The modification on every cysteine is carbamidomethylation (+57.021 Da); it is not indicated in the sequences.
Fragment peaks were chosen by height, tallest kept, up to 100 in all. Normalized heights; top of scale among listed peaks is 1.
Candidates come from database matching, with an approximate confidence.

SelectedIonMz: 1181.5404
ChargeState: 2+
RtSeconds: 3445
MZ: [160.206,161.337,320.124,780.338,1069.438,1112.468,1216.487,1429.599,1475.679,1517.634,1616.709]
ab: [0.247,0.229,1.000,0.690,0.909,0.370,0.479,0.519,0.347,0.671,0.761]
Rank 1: GDFIQSVVSNVFSSDSSNEESK, probability 0.60
Fragment assignments: 320.124: b3, 1069.438: y10, 780.338: y7, 1429.599: y13, 1216.487: y11

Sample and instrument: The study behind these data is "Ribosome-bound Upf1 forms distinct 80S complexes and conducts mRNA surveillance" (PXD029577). Sampled organism(s): Saccharomyces cerevisiae. The study asks when and how the nonsense-mediated mRNA decay factors Upf1, Upf2 and Upf3 associate with ribosomes in yeast. FLAG-tagged wild-type and mutant Upf proteins were immunopurified with their bound ribosomes, and the input and immunopurified ribosome fractions were analysed by mass spectrometry. Biological triplicates of each strain were measured in technical triplicate. Sample conditions: method: Orbitrap Fusion Lumos, C-terminal FLAG tag dataset. Digestion of the proteins employed trypsin.